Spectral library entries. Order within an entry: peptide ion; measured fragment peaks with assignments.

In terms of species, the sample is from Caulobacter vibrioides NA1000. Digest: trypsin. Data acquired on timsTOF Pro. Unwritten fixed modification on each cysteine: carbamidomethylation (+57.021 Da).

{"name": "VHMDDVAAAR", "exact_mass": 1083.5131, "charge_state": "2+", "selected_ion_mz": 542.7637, "mzs": [1084.52,1068.58,1067.51,1065.39,1049.48,985.45,985.45,967.44,947.43,926.57,860.47,859.46,855.53,851.41,849.43,848.39,810.47,760.39,740.31,727.33,726.49,717.35,700.32,661.32,640.38,613.41,602.32,598.24,598.22,587.29,570.23,534.26,533.76,533.20,511.19,511.17,500.32,499.16,487.30,474.19,472.20,433.17,433.14,431.64,415.09,414.21,401.16,389.23,388.23,372.22,372.20,368.17,362.11,361.12,330.13,317.20,314.17,300.16,269.11,241.11,237.13,229.13,220.11,209.14], "intensities": [0.477,0.029,0.037,0.041,0.050,0.019,1.000,0.050,0.018,0.013,0.017,0.016,0.092,0.017,0.015,0.688,0.013,0.017,0.016,0.016,0.057,0.434,0.015,0.013,0.014,0.066,0.152,0.040,0.019,0.012,0.020,0.023,0.014,0.032,0.017,0.013,0.034,0.051,0.167,0.017,0.024,0.020,0.014,0.027,0.015,0.016,0.017,0.020,0.016,0.146,0.016,0.121,0.037,0.054,0.024,0.022,0.015,0.013,0.047,0.016,0.205,0.014,0.088,0.025], "annotation": ["prec+","","","","","","y9+","y9-H2O+","","","","","","","","y8+","","","","","","y7+","y7-NH3+","","","","y6+","b5+","","","a5+","","prec-H2O++","","","","","int. HMDD","y5+","","","","","","","","int. DDVA","","y4+","","","b3+","","","int. DDV","y3+","","y3-NH3+","int. HM","int. HM-CO","b2+","y2-NH3+","","a2+"]}
Certainty: near certain, 99%

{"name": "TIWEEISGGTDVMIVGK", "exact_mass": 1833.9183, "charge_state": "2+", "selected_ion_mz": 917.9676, "mzs": [1837.97,1834.91,1601.78,1434.72,1305.67,1289.61,1195.47,1176.63,1159.04,1138.55,1136.54,1090.20,1064.57,1063.54,1040.51,1039.49,981.46,976.52,909.94,862.47,862.43,859.42,842.42,830.42,810.90,803.47,785.35,772.39,763.35,761.35,753.34,752.38,747.52,746.34,741.71,684.41,677.34,674.32,660.33,659.30,645.30,641.29,631.31,603.35,601.26,598.32,585.33,558.26,547.33,532.28,530.27,530.26,445.17,438.27,416.28,403.22,401.22,398.12,360.14,356.06,316.13,303.20,299.09,204.13], "intensities": [0.358,0.347,0.361,0.334,0.179,0.102,0.113,0.267,0.107,0.164,0.347,0.110,0.122,0.947,0.107,0.098,0.145,0.718,0.100,0.302,0.167,0.341,0.411,0.179,1.000,0.106,0.164,0.727,0.094,0.106,0.247,0.095,0.113,0.095,0.157,0.172,0.145,0.092,0.185,0.787,0.109,0.262,0.095,0.161,0.095,0.145,0.254,0.164,0.156,0.092,0.153,0.387,0.561,0.094,0.223,0.102,0.110,0.106,0.159,0.110,0.118,0.236,0.174,0.102], "annotation": ["","","","y14+","y13+","","","y12+","","","","","","y11+","","","","y10+","","y8+","","b7+","","","y15++","","","b6+","","","","","","","","","","","","b5+","","b5-H2O+","a5+","","","","","int. IWEE","y5+","y11++","","b4+","int. WEE","","y4+","","b3+","","","","int. WE","y3+","","y2+"]}
Certainty: near certain, 99%

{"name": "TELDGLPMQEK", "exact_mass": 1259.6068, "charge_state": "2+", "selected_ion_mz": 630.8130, "mzs": [1242.61,1030.52,951.50,927.44,917.44,909.40,900.42,802.42,771.34,766.38,756.38,745.42,745.39,674.38,636.80,635.29,622.33,615.30,612.80,611.30,601.32,594.32,585.32,540.92,535.25,528.27,526.26,526.21,524.24,516.23,501.23,498.22,497.28,488.24,486.20,484.25,483.26,482.27,480.21,478.78,470.22,462.20,459.21,459.19,446.26,436.26,424.23,412.25,404.21,397.18,387.18,379.16,371.23,357.16,342.17,340.15,326.17,323.15,316.65,286.14,258.14,241.08,231.10,203.10], "intensities": [0.096,0.852,0.042,0.035,1.000,0.137,0.061,0.562,0.128,0.035,0.037,0.046,0.146,0.081,0.050,0.032,0.077,0.054,0.045,0.170,0.204,0.051,0.040,0.035,0.109,0.067,0.034,0.041,0.036,0.210,0.064,0.261,0.049,0.114,0.189,0.051,0.045,0.046,0.142,0.048,0.074,0.039,0.200,0.046,0.036,0.040,0.039,0.042,0.136,0.081,0.173,0.035,0.096,0.157,0.056,0.045,0.058,0.035,0.036,0.132,0.100,0.039,0.342,0.083], "annotation": ["","y9+","","","y8+","","y8-NH3+","y7+","","","","","y6+","","","","","","","b6-H2O+","","","","","y4+","","","","","b5+","","b5-H2O+","","a5+","int. PMQE","","","","","","","","b4+","","","","","","y3+","","y3-NH3+","","","","","","b3-H2O+","","y5++","","y2-H2O+","","b2+","a2+"]}
Certainty: near certain, 99%

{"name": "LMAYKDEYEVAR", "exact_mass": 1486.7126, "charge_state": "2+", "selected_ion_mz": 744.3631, "mzs": [1487.72,1486.84,1469.70,1374.64,1312.77,1243.60,1215.72,1172.56,1117.66,1009.49,992.48,881.40,864.39,851.40,766.37,722.36,656.39,637.33,607.87,478.23,474.27,451.24,345.23,316.17,292.17,245.13,217.14], "intensities": [1.000,0.046,0.031,0.160,0.126,0.317,0.038,0.192,0.013,0.257,0.023,0.246,0.021,0.015,0.110,0.029,0.067,0.065,0.018,0.045,0.033,0.040,0.042,0.098,0.025,0.076,0.019], "annotation": ["prec+","","","y11+","","y10+","","y9+","","y8+","","y7+","","b7+","y6+","b6+","","y5+","","int. AYKD","y4+","","y3+","b3+","int. YK","b2+","a2+"]}
Certainty: near certain, 99%